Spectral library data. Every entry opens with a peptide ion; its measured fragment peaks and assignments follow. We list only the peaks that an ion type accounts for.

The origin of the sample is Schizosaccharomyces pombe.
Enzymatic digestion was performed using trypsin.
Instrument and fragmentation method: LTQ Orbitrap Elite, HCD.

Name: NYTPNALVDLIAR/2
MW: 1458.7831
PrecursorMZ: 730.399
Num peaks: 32
136.08 3 imm. Y
175.12 2 y(1)
199.11 1 internal TP
212.10 3 internal PN
246.16 3 y(2)
250.12 25 a(2)
261.09 5 b(2)-NH3
265.12 2 internal YT
278.11 50 b(2)
283.14 3 internal PNA
359.24 2 y(3)
361.15 3 b(3)-H2O
362.13 5 b(3)-NH3
379.16 31 b(3)
384.19 1 internal TPNA
396.22 2 internal PNAL
472.32 4 y(4)
532.81 1 y(10)-NH3++
541.32 36 y(10)++
582.84 8 y(11)-H2O++
587.35 6 y(5)
591.85 22 y(11)++
661.29 1 b(6)
664.37 1 y(12)-H2O++
686.42 10 y(6)
721.39 11 parent-H2O++
799.50 10 y(7)
870.54 7 y(8)
984.58 5 y(9)
1064.60 2 y(10)-NH3
1081.63 100 y(10)
1182.68 20 y(11)
Reliability: 99%

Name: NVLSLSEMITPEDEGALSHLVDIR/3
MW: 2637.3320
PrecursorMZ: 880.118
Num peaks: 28
185.13 14 internal AL
186.12 72 a(2)
214.12 72 b(2)
288.20 40 y(2)
327.20 50 b(3)
396.23 29 b(4)-H2O
414.23 24 b(4)
502.30 8 y(4)
509.31 15 b(5)-H2O
614.35 15 b(6)
725.38 8 b(7)-H2O
775.89 78 y(14)++
826.42 94 y(15)++
856.42 12 b(8)-H2O
873.96 7 y(16)-H2O++
874.12 8 parent-H2O+++
874.44 27 b(8)
882.95 42 y(16)++
948.48 51 y(17)++
1013.01 35 y(18)++
1056.51 100 y(19)++
1080.61 10 y(10)
1104.05 10 y(20)-H2O++
1113.07 24 y(20)++
1156.57 68 y(21)++
1232.62 7 b(23)++
1550.78 47 y(14)
1651.82 26 y(15)
Reliability: 99%

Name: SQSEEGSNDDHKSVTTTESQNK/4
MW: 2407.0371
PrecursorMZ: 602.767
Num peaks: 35
129.10 4 y(1)-H2O
188.10 5 a(2)
189.09 14 internal SE-CO
198.09 3 b(2)-H2O
199.07 13 b(2)-NH3
216.10 74 b(2)
217.08 22 internal SE
261.16 3 y(2)
303.13 6 b(3)
346.12 5 internal SEE
353.67 6 y(6)++
404.20 4 y(7)++
414.16 3 b(4)-H2O
476.25 15 y(4)
581.01 3 y(21)++++
598.27 10 parent-H2O++++
598.51 22 parent-NH3++++
598.76 21 parent-NH3++++ M+1
605.29 18 y(5)
616.62 10 y(17)+++
659.63 16 y(18)+++
680.35 4 y(12)++
702.64 9 y(19)+++
706.34 22 y(6)
731.66 100 y(20)+++
737.86 3 y(13)++
795.37 4 y(14)++
807.38 14 y(7)
852.39 6 y(15)++
895.91 4 y(16)++
908.43 10 y(8)
924.42 17 y(17)++
979.93 5 y(18)-H2O++
980.43 7 y(18)-NH3++
988.94 20 y(18)++
Reliability: 99%

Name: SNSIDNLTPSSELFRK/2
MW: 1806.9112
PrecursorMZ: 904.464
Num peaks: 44
147.11 3 y(1)
202.08 7 b(2)
271.10 10 b(3)-H2O
289.11 12 b(3)
303.21 3 y(2)
374.21 3 a(4)
384.19 7 b(4)-H2O
385.18 2 b(4)-NH3
402.20 3 b(4)
450.28 5 y(3)
499.22 4 b(5)-H2O
500.20 2 b(5)-NH3
517.23 10 b(5)
563.37 2 y(4)
613.26 2 b(6)-H2O
614.24 6 b(6)-NH3
631.26 5 b(6)
646.35 5 y(11)++
692.41 3 y(5)
703.87 8 y(12)++
716.36 3 a(7)
726.34 4 b(7)-H2O
727.33 9 b(7)-NH3
744.35 14 b(7)
760.41 7 y(13)++
779.44 3 y(6)
795.41 3 y(14)-NH3++
803.92 13 y(14)++
827.39 7 b(8)-H2O
828.38 10 b(8)-NH3
845.40 13 b(8)
860.94 2 y(15)++
895.46 26 parent-H2O++
895.95 51 parent-NH3++
945.51 4 y(8)-H2O
946.49 2 y(8)-NH3
963.52 100 y(8)
1046.57 2 y(9)-H2O
1064.57 56 y(9)
1177.66 13 y(10)
1291.71 16 y(11)
1388.72 2 y(12)-H2O
1406.72 25 y(12)
1519.80 3 y(13)
Reliability: 99%

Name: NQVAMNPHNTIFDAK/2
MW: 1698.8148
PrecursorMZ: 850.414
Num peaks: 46
129.10 4 y(1)-H2O
147.11 9 y(1)
215.11 3 a(2)
218.15 35 y(2)
226.08 13 b(2)-NH3
243.11 100 b(2)
324.16 3 b(3)-H2O
325.15 6 b(3)-NH3
333.18 13 y(3)
342.18 60 b(3)
396.19 10 b(4)-NH3
413.21 47 b(4)
480.25 16 y(4)
521.77 4 y(9)++
527.23 6 b(5)-NH3
544.25 15 b(5)
593.32 5 y(5)
641.26 3 b(6)-NH3
658.29 11 b(6)
679.83 16 y(12)++
694.37 6 y(6)
720.85 3 y(13)-NH3++
729.36 25 y(13)++
741.83 4 b(13)++
777.35 3 b(14)++
784.38 3 y(14)-H2O++
784.88 5 y(14)-NH3++
793.38 5 y(14)++
808.42 8 y(7)
841.41 9 parent-H2O++
841.90 53 parent-NH3++
892.40 4 b(8)
945.47 10 y(8)
1006.45 5 b(9)
1024.51 3 y(9)-H2O
1042.53 74 y(9)
1107.48 5 b(10)
1156.57 33 y(10)
1220.58 8 b(11)
1287.61 31 y(11)
1340.65 3 y(12)-H2O
1358.65 54 y(12)
1367.64 7 b(12)
1457.72 24 y(13)
1465.65 3 b(13)-NH3
1482.68 17 b(13)
Reliability: 99%

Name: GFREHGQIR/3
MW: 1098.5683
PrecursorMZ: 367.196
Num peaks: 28
120.08 10 imm. F
158.09 5 y(1)-NH3
175.12 14 y(1)
177.10 23 a(2)
186.09 3 internal GQ
195.09 5 internal HG
228.63 3 y(4)-NH3++
271.18 4 y(2)-NH3
288.20 15 y(2)
305.15 5 b(5)-H2O++
305.68 10 y(5)++
314.15 50 b(5)++
342.66 16 b(6)++
348.19 11 y(8)+++
361.19 23 b(3)
361.52 48 parent-NH3+++
399.23 4 y(3)-NH3
406.69 16 b(7)++
416.26 21 y(3)
439.73 17 y(7)-NH3++
448.25 20 y(7)++
456.26 10 y(4)-NH3
462.24 5 a(4)
473.28 100 y(4)
490.24 7 b(4)
521.78 8 y(8)++
627.30 8 b(5)
684.32 6 b(6)
Reliability: 99%